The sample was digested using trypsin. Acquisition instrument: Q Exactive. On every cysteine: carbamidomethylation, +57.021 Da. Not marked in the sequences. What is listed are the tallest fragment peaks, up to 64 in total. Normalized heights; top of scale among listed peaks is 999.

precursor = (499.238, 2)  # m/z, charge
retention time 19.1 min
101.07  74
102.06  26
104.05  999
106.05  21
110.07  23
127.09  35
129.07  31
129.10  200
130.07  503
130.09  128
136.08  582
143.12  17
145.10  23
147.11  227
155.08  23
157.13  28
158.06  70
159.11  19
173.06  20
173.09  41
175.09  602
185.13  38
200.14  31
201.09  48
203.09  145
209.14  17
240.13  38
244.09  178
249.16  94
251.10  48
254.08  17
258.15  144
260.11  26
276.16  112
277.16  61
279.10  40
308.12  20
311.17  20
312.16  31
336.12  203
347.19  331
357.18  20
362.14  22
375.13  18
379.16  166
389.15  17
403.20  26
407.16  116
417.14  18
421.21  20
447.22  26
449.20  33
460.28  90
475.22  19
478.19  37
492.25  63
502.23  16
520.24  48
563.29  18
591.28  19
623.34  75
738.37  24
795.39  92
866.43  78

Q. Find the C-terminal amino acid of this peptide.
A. K, lysine.

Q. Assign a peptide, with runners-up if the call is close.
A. MAGDYIAEK (99%)

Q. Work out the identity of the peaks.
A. 101.07 = int AG-CO; 102.06 = immonium E; 104.05 = immonium M; 129.07 = int AG; 129.10 = y1-H2O; 130.09 = y1-NH3; 136.08 = immonium Y; 147.11 = y1; 157.13 = int IA-CO; 173.06 = int GD; 173.09 = int AE-CO; 175.09 = a2; 185.13 = int IA; 201.09 = int AE; 203.09 = b2; 244.09 = int AGD; 249.16 = int YI-CO; 251.10 = int DY-CO; 258.15 = y2-H2O; 260.11 = b3; 276.16 = y2; 277.16 = int YI; 279.10 = int DY; 336.12 = int GDY; 347.19 = y3; 375.13 = b4; 407.16 = int AGDY; 449.20 = int GDYI; 460.28 = y4; 623.34 = y5; 738.37 = y6; 795.39 = y7; 866.43 = y8

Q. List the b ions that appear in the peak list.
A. b2, b3 and b4.

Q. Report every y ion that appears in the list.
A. y1, y2, y3, y4, y5, y6, y7 and y8.